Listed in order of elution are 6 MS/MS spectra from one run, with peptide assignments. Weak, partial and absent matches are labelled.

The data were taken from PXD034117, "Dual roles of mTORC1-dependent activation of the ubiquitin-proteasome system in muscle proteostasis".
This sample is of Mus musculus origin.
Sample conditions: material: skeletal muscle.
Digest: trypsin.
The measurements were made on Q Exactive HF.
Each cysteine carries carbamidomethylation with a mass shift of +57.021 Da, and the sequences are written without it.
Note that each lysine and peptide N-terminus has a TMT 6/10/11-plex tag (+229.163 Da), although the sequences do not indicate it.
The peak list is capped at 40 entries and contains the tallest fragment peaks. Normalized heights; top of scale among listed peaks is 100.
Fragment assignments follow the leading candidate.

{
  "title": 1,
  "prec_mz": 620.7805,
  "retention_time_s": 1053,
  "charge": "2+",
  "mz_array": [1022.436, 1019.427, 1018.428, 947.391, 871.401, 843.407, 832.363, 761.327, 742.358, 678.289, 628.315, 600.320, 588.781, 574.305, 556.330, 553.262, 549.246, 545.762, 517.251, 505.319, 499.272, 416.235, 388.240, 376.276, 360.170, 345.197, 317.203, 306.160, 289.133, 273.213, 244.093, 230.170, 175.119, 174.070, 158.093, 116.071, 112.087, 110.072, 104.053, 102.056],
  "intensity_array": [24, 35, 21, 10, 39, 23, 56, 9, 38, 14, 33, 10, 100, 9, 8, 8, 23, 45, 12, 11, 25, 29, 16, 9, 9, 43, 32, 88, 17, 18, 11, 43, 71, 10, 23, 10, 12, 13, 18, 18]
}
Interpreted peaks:
175.12  y1
306.16  y2
549.25  y4
678.29  y5
345.20  b1
416.24  b2
158.09  y1-NH3
289.13  y2-NH3
761.33  y6-CH4SO
832.36  y7-CH4SO
499.27  b3-CH4SO
628.32  b4-CH4SO
742.36  b5-CH4SO
871.40  b6-CH4SO
317.20  a1
388.24  a2
588.78  precursor-CH4SO^2
102.06  Imm-E
104.05  Imm-M
112.09  Imm-R-NH3
230.17  intact tag
ID: DAM(+15.99)ENEMR - 99%

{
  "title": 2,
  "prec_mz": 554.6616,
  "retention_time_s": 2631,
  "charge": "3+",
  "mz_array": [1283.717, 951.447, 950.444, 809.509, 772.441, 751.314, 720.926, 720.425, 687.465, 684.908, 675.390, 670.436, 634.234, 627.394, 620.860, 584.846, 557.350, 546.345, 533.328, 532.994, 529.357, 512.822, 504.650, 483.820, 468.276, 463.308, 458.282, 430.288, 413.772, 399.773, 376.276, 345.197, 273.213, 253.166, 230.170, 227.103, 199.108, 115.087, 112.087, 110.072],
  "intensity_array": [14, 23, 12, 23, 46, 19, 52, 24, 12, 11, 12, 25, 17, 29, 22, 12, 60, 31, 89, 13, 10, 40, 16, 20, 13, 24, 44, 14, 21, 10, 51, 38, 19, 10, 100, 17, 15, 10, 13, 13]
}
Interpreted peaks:
376.28  y1
463.31  y2
345.20  b1
458.28  b2
557.35  b3
670.44  b4
413.77  b5^2
546.35  y3-CH4SO
675.39  y4-CH4SO
772.44  y5-CH4SO
809.51  b5-NH3
430.29  a2
529.36  a3
533.33  precursor-CH4SO^3
112.09  Imm-R-NH3
230.17  intact tag
ID: DIVLRPEM(+15.99)SK - 99%

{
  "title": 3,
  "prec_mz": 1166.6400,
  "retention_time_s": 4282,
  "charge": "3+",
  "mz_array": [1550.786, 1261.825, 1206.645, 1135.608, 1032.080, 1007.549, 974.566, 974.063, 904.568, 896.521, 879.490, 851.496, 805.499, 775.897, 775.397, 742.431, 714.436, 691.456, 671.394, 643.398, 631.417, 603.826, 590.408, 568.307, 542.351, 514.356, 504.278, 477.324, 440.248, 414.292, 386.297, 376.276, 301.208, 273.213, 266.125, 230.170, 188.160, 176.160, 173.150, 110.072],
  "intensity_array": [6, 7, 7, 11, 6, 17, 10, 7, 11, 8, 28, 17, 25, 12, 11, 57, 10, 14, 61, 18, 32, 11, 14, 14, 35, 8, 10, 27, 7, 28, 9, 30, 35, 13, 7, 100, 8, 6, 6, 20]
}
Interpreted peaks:
376.28  y1
301.21  b1
414.29  b2
542.35  b3
671.39  b4
742.43  b5
879.49  b6
440.25  b6^2
1007.55  b7
504.28  b7^2
1135.61  b8
568.31  b8^2
273.21  a1
386.30  a2
514.36  a3
643.40  a4
714.44  a5
851.50  a6
266.13  int HQ
110.07  Imm-H
230.17  intact tag
ID: ALQEAHQQTLDDLQAEEDKVNSLSK - 90%

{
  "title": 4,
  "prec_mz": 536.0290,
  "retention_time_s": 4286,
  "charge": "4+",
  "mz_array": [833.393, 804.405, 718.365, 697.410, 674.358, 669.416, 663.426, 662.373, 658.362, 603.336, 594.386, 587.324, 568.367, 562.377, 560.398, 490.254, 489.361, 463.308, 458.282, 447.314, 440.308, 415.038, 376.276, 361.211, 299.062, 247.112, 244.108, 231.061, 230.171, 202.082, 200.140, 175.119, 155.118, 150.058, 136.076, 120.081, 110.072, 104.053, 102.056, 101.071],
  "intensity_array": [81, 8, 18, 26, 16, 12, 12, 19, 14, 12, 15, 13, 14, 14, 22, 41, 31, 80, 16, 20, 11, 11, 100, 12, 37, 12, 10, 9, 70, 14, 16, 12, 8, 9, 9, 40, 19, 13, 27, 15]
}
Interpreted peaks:
376.28  y1
463.31  y2
562.38  y3
663.43  y4
361.21  b1
490.25  b2
603.34  b3
718.37  b4
833.39  b5
202.08  int SN
231.06  int DD
102.06  Imm-E
104.05  Imm-M
230.17  intact tag
ID: MEIDDLASNMETVSK - 50% / MEIDDMASNIETVSK - 45%
The fragments do not clearly separate these candidates.

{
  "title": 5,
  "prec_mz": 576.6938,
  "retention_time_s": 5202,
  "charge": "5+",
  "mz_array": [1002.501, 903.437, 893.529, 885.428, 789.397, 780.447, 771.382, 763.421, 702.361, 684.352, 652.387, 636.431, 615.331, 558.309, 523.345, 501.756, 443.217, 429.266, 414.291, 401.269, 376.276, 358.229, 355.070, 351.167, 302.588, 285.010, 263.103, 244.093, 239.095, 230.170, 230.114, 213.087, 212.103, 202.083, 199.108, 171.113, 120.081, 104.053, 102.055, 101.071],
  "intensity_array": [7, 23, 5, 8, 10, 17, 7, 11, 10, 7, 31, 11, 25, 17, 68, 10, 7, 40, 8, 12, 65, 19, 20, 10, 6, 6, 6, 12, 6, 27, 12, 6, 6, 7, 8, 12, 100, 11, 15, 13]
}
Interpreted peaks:
376.28  y1
523.35  y2
652.39  y3
780.45  y4
893.53  y5
358.23  b2
429.27  b3
558.31  b4
615.33  b5
702.36  b6
789.40  b7
903.44  b8
1002.50  b9
763.42  y4-NH3
684.35  b6-H2O
771.38  b7-H2O
885.43  b8-H2O
401.27  a3
202.08  int SN
212.10  int QT-H2O
230.11  int QT
244.09  int DQ
263.10  int FD
101.07  Imm-Q
102.06  Imm-E
104.05  Imm-M
120.08  Imm-F
230.17  intact tag
ID: AGAEGSSNVFSMFDQTQIQEFK - 99%

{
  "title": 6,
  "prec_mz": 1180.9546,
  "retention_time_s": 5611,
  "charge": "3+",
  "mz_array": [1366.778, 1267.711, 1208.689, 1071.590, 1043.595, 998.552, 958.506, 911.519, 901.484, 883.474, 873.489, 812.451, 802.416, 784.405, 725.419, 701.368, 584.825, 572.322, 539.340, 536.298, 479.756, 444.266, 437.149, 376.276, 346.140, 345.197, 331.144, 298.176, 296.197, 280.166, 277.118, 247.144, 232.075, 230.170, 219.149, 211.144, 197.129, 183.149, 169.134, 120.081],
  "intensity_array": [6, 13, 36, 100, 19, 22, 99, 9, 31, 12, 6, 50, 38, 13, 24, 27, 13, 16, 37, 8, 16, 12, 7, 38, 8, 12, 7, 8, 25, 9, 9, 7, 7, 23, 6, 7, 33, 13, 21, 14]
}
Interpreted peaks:
376.28  y1
539.34  y2
725.42  y3
812.45  y4
911.52  y5
998.55  y6
1208.69  y8
345.20  b1
444.27  b2
572.32  b3
701.37  b4
802.42  b5
901.48  b6
958.51  b7
1071.59  b8
1267.71  b10
1366.78  b11
784.41  b5-H2O
883.47  b6-H2O
873.49  a6
1043.60  a8
169.13  int PV-CO
183.15  int LP-CO
197.13  int PV
211.14  int LP
219.15  int VF-CO
232.08  int CA
247.14  int VF
277.12  int FE
280.17  int PIS-H2O
296.20  int PVV
298.18  int PIS
331.14  int CAV
437.15  int FEC
120.08  Imm-F
230.17  intact tag
ID: DVQETVGLPVVFECAVSGSEPISVSWYK - 99%